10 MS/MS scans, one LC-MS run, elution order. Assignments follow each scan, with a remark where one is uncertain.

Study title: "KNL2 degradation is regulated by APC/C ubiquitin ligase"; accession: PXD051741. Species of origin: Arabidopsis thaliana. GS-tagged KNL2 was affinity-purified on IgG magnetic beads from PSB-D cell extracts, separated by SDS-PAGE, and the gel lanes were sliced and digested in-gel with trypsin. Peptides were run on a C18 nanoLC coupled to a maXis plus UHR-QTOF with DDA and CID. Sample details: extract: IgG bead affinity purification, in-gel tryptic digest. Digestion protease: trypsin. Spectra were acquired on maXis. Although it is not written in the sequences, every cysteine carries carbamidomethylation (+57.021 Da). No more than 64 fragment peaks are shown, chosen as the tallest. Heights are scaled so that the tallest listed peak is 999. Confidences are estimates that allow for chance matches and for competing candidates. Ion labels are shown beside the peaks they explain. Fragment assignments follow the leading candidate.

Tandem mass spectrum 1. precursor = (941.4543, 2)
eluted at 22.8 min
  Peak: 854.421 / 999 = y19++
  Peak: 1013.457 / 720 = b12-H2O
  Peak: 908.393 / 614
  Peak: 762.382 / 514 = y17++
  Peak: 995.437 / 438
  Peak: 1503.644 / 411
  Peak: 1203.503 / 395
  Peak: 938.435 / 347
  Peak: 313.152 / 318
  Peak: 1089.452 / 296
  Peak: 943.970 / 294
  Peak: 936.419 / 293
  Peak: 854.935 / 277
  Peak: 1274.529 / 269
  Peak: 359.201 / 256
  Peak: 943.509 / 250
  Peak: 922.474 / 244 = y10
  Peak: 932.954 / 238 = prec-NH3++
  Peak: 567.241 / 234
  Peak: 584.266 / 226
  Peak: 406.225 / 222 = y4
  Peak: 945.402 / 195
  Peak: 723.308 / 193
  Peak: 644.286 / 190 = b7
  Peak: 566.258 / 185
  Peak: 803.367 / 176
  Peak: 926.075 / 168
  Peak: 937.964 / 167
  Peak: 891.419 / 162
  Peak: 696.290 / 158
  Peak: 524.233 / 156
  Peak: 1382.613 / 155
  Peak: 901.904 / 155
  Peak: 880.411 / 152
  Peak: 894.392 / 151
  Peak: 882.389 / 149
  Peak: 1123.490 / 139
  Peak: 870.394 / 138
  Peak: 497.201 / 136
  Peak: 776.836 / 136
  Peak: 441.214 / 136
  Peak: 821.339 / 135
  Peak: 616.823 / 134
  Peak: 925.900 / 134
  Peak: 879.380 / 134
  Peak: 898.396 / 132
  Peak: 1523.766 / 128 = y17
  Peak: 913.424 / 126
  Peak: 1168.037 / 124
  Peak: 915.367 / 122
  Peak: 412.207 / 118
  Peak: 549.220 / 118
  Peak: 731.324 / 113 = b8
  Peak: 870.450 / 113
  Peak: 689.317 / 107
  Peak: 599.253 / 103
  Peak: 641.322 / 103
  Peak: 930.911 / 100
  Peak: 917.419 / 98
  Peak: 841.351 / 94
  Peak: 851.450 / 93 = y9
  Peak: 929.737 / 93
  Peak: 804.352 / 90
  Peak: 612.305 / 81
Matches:
* SSPSPSTSSAAASSTAVASTK - fairly high, 90%
Intensity explained: 25%
Observed mass: 1880.894 Da
Order not shown by the fragments: P3-S4, P5-T7, S9-A11, S13-V17, A18-K21

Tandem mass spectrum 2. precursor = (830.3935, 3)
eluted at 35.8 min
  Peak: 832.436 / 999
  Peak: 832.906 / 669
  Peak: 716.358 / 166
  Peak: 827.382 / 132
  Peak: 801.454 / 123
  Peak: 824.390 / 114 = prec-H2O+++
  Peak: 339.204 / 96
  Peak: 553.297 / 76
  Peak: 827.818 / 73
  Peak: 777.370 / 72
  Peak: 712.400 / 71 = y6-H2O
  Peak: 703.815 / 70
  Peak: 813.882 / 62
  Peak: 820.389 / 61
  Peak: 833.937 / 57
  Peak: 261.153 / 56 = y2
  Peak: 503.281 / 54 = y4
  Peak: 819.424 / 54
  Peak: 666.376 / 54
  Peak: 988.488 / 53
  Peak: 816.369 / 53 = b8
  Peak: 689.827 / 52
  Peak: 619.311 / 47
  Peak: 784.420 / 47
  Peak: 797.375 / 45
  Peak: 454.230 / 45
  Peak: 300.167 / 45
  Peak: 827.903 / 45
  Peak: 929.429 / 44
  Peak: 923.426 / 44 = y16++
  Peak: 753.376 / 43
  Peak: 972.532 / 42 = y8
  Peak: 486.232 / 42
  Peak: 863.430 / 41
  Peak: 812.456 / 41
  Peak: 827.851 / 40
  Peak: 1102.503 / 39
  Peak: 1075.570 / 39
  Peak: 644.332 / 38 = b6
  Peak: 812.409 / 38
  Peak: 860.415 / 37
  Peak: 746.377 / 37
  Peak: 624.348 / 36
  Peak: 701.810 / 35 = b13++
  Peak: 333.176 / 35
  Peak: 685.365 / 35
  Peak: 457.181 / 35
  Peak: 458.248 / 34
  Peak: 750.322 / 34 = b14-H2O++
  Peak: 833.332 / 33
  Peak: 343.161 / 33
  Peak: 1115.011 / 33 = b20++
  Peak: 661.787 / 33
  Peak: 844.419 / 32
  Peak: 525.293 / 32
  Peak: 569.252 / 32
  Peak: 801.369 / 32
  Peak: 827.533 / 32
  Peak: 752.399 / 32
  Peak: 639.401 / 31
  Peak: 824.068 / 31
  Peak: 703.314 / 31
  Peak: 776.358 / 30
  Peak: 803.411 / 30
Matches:
* KGELTDGDAERDDDLEVQIENK - fairly high, 90%
Intensity explained: 12%
Observed mass: 2488.159 Da
Order not shown by the fragments: K1-D6, G7-D8, A9-D13, L15-Q18, I19-E20, N21-K22

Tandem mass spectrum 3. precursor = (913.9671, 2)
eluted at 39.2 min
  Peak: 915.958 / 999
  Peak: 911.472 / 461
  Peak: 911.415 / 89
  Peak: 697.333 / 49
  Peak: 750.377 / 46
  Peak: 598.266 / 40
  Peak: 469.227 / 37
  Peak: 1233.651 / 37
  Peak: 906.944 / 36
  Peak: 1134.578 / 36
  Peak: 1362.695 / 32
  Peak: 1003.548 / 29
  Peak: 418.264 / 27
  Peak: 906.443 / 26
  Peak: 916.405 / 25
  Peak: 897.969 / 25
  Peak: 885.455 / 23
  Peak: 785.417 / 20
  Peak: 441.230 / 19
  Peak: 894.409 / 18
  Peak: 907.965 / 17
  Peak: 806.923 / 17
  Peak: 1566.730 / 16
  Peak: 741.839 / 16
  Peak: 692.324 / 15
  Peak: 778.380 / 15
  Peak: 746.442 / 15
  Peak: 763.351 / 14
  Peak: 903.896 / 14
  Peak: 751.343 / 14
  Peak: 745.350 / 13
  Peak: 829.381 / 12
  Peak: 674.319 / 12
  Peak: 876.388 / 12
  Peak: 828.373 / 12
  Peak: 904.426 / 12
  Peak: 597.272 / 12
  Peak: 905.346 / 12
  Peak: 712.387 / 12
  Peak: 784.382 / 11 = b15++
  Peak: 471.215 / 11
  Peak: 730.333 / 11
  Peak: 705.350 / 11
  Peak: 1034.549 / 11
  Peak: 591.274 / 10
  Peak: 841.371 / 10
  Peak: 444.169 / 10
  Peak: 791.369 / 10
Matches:
* STRPVGGYFAESVTDLK - low, 60%
* TLNSGNSANKVSARNHR as its M+1 isotope - very low, 15%
* something else - very low, 25%
More than one peptide fits the precursor and some of the fragments.
Observed mass: 1825.920 Da

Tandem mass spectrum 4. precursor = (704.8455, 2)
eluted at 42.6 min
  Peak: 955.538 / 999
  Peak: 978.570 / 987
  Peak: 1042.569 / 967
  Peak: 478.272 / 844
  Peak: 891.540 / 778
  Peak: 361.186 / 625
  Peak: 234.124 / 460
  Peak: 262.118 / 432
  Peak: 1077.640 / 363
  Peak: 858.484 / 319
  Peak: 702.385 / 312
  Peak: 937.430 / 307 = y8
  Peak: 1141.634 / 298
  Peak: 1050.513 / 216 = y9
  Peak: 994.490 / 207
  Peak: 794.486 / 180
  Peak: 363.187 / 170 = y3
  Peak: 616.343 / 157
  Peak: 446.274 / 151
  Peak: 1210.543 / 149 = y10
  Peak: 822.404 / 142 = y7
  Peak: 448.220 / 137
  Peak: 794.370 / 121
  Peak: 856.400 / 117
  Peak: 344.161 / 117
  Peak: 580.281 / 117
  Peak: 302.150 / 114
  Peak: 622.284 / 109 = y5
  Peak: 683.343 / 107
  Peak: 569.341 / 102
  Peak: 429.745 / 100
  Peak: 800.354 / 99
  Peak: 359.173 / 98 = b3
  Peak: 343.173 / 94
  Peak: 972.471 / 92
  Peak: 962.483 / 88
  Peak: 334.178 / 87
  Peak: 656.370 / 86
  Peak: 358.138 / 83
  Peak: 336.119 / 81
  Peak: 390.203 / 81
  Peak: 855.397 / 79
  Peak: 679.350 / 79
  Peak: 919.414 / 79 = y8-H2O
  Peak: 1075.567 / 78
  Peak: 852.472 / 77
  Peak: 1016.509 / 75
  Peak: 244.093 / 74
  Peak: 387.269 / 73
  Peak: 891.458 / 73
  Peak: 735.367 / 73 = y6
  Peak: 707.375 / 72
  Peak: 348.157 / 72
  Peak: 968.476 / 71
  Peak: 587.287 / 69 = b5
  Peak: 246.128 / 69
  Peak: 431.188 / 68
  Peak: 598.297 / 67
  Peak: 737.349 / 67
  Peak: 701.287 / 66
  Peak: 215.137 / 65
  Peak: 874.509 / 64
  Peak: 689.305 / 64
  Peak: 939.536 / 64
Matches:
* VVCLDSICVDTK - fairly high, 90%
Intensity explained: 11%
Observed mass: 1407.676 Da
Order not shown by the fragments: C8-V9, D10-K12

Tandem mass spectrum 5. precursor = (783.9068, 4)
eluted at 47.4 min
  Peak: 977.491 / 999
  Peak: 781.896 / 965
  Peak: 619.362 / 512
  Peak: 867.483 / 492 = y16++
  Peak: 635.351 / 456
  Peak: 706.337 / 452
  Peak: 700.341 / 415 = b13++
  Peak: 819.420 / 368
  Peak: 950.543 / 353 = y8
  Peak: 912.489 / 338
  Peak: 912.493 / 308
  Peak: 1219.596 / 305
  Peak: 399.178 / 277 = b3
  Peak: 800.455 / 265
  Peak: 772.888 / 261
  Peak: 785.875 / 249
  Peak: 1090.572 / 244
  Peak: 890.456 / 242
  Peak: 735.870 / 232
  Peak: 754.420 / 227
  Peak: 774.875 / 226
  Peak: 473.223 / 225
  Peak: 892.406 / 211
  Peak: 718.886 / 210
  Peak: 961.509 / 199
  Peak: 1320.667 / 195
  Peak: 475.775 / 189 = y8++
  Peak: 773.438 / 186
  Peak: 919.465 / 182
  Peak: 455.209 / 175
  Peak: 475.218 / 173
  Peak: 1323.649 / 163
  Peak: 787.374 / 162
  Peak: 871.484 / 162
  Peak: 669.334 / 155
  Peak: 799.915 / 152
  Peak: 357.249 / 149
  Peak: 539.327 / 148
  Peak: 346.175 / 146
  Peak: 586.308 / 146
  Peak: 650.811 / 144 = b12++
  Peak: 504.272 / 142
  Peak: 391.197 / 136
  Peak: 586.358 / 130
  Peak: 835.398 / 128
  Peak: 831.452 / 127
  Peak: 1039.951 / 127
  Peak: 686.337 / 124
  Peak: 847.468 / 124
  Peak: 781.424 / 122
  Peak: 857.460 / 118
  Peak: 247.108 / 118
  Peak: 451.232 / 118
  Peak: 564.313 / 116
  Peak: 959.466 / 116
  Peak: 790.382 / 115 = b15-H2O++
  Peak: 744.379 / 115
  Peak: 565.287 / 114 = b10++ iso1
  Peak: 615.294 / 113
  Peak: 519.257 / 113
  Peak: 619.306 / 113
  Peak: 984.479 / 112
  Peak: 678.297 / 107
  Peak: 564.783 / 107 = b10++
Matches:
* FNHPPIEHGVGDVPTVGSQLTPEHLLSVR - fairly high, 90%
Intensity explained: 15%
Observed mass: 3131.598 Da
Order not shown by the fragments: F1-H3, P4-V10, G11-D12, P14-T21, P22-R29

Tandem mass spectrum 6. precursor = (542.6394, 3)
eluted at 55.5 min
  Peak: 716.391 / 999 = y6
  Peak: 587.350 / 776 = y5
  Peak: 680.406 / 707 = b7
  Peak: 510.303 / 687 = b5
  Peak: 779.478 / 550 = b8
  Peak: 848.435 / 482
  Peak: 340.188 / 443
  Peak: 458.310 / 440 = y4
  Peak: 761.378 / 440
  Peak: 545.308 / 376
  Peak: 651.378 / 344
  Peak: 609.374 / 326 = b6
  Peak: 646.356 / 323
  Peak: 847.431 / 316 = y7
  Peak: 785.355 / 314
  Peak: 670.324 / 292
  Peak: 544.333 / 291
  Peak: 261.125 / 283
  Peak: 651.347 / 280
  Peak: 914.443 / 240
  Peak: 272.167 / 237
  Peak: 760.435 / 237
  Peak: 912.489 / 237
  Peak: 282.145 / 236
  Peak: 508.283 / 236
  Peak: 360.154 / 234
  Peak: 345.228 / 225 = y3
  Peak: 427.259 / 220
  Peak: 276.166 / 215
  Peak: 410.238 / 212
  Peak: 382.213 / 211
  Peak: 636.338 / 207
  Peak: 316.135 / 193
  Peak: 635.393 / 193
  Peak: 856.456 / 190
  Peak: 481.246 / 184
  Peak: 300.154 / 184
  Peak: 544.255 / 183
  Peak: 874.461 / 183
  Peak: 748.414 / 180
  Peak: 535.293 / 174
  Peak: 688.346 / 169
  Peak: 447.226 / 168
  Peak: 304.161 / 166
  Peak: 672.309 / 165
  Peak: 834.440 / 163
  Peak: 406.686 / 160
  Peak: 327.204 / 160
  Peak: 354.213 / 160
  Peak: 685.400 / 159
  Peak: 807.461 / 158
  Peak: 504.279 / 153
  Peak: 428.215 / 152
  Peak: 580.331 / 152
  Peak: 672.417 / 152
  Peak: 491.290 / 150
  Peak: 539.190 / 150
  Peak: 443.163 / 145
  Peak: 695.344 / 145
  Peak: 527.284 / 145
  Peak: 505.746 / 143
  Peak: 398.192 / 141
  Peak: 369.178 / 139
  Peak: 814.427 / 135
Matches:
* KPANVVAVMEELVAR - high, 99%
Intensity explained: 30%
Observed mass: 1624.896 Da
Order not shown by the fragments: K1-V5, V13-R15

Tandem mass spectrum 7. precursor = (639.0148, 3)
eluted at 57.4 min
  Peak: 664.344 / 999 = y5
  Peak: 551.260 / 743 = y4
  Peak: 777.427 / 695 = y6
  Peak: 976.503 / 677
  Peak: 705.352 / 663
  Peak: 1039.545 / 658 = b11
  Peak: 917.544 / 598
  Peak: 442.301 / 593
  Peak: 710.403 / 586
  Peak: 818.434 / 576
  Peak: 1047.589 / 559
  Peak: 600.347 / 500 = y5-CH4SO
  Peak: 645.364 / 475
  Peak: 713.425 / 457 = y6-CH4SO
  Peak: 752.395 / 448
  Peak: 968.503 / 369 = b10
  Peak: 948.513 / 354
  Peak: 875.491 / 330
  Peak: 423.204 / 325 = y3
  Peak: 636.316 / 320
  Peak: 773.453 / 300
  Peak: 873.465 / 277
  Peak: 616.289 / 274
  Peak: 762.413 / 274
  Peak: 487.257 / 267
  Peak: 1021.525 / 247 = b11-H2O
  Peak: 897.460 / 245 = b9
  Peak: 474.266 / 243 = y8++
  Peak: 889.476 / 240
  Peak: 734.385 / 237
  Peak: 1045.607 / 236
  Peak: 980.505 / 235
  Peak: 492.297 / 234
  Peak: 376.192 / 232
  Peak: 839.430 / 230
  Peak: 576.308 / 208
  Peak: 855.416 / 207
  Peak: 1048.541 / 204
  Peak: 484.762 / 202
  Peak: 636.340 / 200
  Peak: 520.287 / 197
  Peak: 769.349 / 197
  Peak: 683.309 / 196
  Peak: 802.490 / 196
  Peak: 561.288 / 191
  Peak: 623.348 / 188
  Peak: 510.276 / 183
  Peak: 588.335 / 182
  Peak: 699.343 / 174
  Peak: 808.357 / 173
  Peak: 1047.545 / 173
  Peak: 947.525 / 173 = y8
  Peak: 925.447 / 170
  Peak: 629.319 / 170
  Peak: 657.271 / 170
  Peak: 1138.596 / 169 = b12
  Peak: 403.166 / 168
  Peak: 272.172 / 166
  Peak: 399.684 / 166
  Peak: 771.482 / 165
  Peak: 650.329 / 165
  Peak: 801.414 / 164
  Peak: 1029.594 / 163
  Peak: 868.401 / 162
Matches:
* VIGVLNGDEAAVILQTM[Oxidation]R - fairly high, 90%
Intensity explained: 29%
Observed mass: 1914.023 Da
Order not shown by the fragments: V1-E9, T16-R18

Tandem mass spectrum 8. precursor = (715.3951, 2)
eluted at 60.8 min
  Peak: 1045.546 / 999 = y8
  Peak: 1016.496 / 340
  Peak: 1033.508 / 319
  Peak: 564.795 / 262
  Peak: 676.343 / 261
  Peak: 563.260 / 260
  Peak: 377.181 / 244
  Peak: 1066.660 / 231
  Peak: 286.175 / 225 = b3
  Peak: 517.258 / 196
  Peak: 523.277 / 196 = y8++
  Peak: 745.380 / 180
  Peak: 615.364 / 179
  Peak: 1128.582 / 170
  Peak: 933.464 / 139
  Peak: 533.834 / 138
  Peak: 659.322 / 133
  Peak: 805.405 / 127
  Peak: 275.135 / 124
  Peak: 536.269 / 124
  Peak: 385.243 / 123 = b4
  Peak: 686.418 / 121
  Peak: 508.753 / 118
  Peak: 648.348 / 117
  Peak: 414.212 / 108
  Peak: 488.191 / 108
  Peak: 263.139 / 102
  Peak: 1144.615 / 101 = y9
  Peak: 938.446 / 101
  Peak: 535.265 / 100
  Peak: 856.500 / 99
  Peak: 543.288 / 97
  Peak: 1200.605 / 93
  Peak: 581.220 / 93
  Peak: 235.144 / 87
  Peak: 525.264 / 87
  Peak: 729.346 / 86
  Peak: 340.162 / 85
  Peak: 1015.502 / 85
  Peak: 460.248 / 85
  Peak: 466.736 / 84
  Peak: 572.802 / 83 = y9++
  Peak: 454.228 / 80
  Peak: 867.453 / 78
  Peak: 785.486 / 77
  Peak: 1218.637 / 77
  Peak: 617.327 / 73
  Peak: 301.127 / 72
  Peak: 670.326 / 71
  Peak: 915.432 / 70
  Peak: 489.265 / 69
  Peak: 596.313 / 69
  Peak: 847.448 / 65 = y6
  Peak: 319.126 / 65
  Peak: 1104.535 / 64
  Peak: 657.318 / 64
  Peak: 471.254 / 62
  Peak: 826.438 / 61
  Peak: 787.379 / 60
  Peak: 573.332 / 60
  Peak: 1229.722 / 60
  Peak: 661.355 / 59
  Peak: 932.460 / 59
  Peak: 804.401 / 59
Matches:
* SVVVPTWELPFR - fairly high, 90%
Intensity explained: 21%
Observed mass: 1428.776 Da
Order not shown by the fragments: S1-V3, P5-T6, W7-R12

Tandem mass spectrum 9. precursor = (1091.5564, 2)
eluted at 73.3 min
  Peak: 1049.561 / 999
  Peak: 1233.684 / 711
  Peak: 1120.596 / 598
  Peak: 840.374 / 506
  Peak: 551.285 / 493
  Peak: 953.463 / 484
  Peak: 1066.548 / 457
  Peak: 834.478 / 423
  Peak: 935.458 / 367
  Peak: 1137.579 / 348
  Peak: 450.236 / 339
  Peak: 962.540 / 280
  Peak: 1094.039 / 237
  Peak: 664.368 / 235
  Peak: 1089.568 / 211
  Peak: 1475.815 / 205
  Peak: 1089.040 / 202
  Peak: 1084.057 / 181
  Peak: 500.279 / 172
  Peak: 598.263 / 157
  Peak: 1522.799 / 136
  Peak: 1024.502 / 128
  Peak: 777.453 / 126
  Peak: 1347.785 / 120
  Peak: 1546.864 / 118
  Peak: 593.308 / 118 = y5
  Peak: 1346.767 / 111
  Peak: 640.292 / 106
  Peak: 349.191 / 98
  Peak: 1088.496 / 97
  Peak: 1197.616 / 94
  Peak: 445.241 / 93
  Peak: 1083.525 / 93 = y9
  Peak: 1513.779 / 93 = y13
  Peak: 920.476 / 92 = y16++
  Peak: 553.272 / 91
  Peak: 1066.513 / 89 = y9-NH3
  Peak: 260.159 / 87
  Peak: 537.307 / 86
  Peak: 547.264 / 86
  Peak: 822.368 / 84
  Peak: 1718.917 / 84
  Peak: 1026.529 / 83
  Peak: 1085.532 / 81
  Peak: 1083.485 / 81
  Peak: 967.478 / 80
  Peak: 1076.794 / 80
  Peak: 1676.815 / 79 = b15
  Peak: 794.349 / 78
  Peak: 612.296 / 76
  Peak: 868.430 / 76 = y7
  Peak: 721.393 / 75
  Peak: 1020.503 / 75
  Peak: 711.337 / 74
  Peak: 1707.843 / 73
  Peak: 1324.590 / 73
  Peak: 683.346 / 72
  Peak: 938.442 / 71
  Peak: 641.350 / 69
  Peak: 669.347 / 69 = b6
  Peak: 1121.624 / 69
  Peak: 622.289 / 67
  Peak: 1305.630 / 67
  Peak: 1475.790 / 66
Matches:
* NLDQVVSMVLSQFQSPHPR - fairly high, 90%
Intensity explained: 6%
Observed mass: 2181.098 Da
Order not shown by the fragments: N1-D3, Q4-V6, S7-L10, S11-Q12, F13-Q14, P16-R19

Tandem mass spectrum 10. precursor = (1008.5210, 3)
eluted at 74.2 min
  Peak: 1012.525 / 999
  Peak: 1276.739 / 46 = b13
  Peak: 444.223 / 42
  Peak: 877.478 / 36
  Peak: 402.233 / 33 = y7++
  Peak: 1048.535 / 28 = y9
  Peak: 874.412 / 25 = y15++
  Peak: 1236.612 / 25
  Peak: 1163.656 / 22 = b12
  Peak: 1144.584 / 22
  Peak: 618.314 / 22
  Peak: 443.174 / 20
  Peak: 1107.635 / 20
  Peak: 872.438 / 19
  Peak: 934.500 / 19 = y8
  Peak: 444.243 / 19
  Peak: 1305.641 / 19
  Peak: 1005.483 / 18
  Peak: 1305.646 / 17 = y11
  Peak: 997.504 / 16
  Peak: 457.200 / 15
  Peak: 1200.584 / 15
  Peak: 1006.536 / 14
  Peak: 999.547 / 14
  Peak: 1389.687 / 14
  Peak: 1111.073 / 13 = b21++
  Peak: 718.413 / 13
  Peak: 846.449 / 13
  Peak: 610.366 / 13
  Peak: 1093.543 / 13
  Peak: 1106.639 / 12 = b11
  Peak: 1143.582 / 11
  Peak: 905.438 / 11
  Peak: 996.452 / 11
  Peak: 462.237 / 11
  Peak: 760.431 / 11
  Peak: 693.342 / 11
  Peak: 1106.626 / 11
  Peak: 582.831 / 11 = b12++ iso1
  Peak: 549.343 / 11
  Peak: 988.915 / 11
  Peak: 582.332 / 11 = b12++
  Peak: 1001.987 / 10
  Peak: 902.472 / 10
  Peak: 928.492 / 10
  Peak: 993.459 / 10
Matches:
* LIIVASHMAGLGLPDTEAWNMIETIAEK - fairly high, 90%
Intensity explained: 13%
Observed mass: 3022.541 Da
Order not shown by the fragments: L1-L11, P14-E17, A18-W19, I22-K28